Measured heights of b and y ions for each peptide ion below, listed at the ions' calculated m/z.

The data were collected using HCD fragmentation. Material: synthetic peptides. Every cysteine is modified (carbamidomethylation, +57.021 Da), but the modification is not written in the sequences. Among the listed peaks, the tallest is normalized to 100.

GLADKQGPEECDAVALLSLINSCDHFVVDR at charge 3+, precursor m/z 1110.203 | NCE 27
171.113 10 b2
175.119 23 y1
242.150 7 b3
290.146 19 y2
357.177 22 b4
389.214 21 y3
485.272 19 b5
488.283 19 y4
567.753 9 y9++
613.330 47 b6
624.775 21 y10++
635.351 16 y5
670.352 18 b7
681.317 11 y11++
686.296 11 b13++
735.830 19 b14++
737.859 9 y12++
771.349 35 b15++
772.410 20 y6
781.375 20 y13++
827.891 26 b16++
837.917 13 y14++
884.433 12 b17++
887.437 12 y7
927.949 14 b18++
929.978 26 y16++
1015.030 16 y18++
1025.490 10 b10
1047.468 21 y8
1134.500 24 y9
1217.080 11 y21++
1248.543 66 y10
1300.547 7 b12
1330.128 31 y23++
1358.639 100 y24++
1361.627 45 y11
1371.584 8 b13
1422.668 28 y25++
1470.653 15 b14
1470.697 15 b27++
1474.711 23 y12
1541.690 8 b15
1544.229 7 y27++
1561.743 37 y13
1577.745 16 b29++
1767.858 10 b17
1858.948 9 y16

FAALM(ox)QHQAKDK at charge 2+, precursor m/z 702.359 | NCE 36
147.113 24 y1
219.113 100 b2
262.140 35 y2
290.150 88 b3
390.235 8 y3
403.234 8 b4
461.272 21 y4
589.330 18 y5
593.306 13 y10++
628.824 13 y11++
726.389 31 y6
854.448 18 y7
1001.483 17 y8

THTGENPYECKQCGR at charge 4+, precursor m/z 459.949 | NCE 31
175.119 8 y1
232.140 12 y2
239.114 62 b2
263.616 3 b5++
320.638 3 b6++
324.666 13 y5++
340.162 16 b3
392.171 40 y3
397.183 14 b4
399.843 77 y9+++
404.681 47 y6++
469.203 45 y7++
520.230 48 y4
526.226 40 b5
550.734 100 y8++
579.247 2 y14+++
595.233 17 b10++
599.261 74 y9++
640.269 71 b6
648.325 25 y5
656.282 3 y10++
808.355 21 y6
937.398 12 y7
1100.461 6 y8

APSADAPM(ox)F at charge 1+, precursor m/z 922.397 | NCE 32
169.097 4 b2
256.129 7 b3
313.122 15 y2
327.166 2 b4
410.174 100 y3
442.193 19 b5
481.212 9 y4
513.230 16 b6
596.238 1 y5
610.283 1 b7
667.276 1 y6
754.308 1 y7
757.319 1 b8
851.360 1 y8

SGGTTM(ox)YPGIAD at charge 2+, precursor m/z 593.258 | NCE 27
134.045 47 y1
205.082 100 y2
472.240 53 y5
551.213 23 b6
635.304 40 y6
714.276 18 b7
868.351 49 b9
981.435 64 b10

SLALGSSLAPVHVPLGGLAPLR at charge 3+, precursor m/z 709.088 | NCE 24
175.119 1 y1
201.123 31 b2
272.160 58 b3
385.245 14 b4
442.266 5 b5
447.282 7 y9++
456.293 2 y4
496.816 1 y10++
529.298 5 b6
565.346 3 y11++
616.330 2 b7
616.854 2 b13++
626.398 4 y6
663.406 32 y13++
683.420 5 y7
698.925 32 y14++
729.414 2 b8
755.467 17 y15++
796.504 1 y8
798.983 21 y16++
800.451 3 b9
842.499 28 y17++
871.004 100 b19++
871.010 100 y18++
893.557 28 y9
927.552 29 y19++
963.070 29 y20++
992.625 3 y10
1129.684 2 y11
1232.700 1 b13
1325.805 3 y13

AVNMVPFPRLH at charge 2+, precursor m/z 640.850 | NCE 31
156.077 5 y1
171.113 4 b2
269.161 1 y2
285.156 37 b3
383.722 3 y6++
416.196 23 b4
425.262 1 y3
433.256 1 y7++
515.265 4 b5
522.315 5 y4
555.797 1 y9++
669.383 2 y5
766.436 100 y6
865.504 9 y7
996.545 3 y8
1110.588 3 y9
1125.624 1 b10

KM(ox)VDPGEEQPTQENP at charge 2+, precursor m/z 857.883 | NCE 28
116.071 19 y1
230.114 31 y2
276.138 4 b2
359.156 7 y3
375.206 12 b3
487.215 5 y4
490.233 76 b4
515.729 4 b9++
614.779 6 b11++
644.307 4 b6
678.809 7 b12++
685.315 30 y6
743.330 32 b13++
773.350 17 b7
800.351 25 b14++
813.374 5 y7
902.392 17 b8
1030.451 100 b9
1127.504 3 b10
1128.480 2 y10
1225.533 11 y11
1228.551 10 b11
1356.610 6 b12
1485.653 5 b13

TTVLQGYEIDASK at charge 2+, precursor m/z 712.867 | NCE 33
147.113 8 y1
203.103 48 b2
234.145 16 y2
302.171 45 b3
305.182 27 y3
413.203 2 y7++
415.255 14 b4
420.209 39 y4
505.743 4 y9++
533.293 28 y5
543.314 2 b5
562.285 4 y10++
600.335 1 b6
611.819 1 y11++
662.336 20 y6
662.343 20 y12++
825.399 16 y7
882.420 100 y8
892.441 1 b8
1010.479 34 y9
1123.563 47 y10
1222.631 15 y11

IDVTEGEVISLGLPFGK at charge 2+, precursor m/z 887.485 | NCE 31
147.113 3 y1
204.134 11 y2
229.118 19 b2
328.187 8 b3
351.203 5 y3
429.234 8 b4
448.255 100 y4
558.277 5 b5
561.340 9 y5
615.298 4 b6
618.361 23 y6
731.445 13 y7
744.341 13 b7
818.477 31 y8
843.409 10 b8
931.561 33 y9
956.494 3 b9
1030.630 21 y10
1043.526 3 b10
1159.672 6 y11
1216.694 34 y12
1345.736 17 y13
1446.784 15 y14

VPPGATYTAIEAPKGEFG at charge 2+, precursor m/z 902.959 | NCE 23
197.128 21 b2
223.108 1 y2
294.181 1 b3
351.203 1 b4
422.240 4 b5
523.287 2 b6
634.320 11 y6
686.351 3 b7
705.357 7 y7
787.398 2 b8
791.909 5 b16++
804.899 19 y16++
834.399 5 y8
853.425 100 y17++
858.436 4 b9
865.443 2 b17++
947.483 4 y9
971.520 4 b10
1018.520 3 y10
1100.562 4 b11
1119.568 4 y11
1171.599 6 b12
1282.631 3 y12
1383.679 4 y13
1454.716 1 y14
1511.738 1 y15
1608.790 24 y16

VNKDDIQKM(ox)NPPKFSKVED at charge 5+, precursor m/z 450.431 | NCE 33
134.045 97 y1
214.119 10 b2
263.087 28 y2
286.637 16 b5++
349.522 7 y9+++
362.156 11 y3
362.679 11 y6++
475.253 38 y8++
479.247 9 y12+++
490.251 27 y4
523.779 100 y9++
544.774 7 b9++
559.627 11 y14+++
572.267 34 b5
577.283 67 y5
580.801 12 y10++
597.970 8 y15+++
601.795 15 b10++
636.312 20 y16+++
654.319 12 y11++
679.010 9 y17+++
718.366 22 y12++
724.351 58 y6
782.395 11 y13++
852.446 18 y7
949.499 25 y8
1046.552 25 y9

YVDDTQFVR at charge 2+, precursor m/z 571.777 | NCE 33
175.119 9 y1
263.139 10 b2
274.187 2 y2
378.166 2 b3
421.256 6 y3
490.246 1 y8++
493.193 1 b4
549.314 6 y4
594.241 1 b5
650.362 27 y5
765.389 18 y6
880.416 100 y7
979.484 15 y8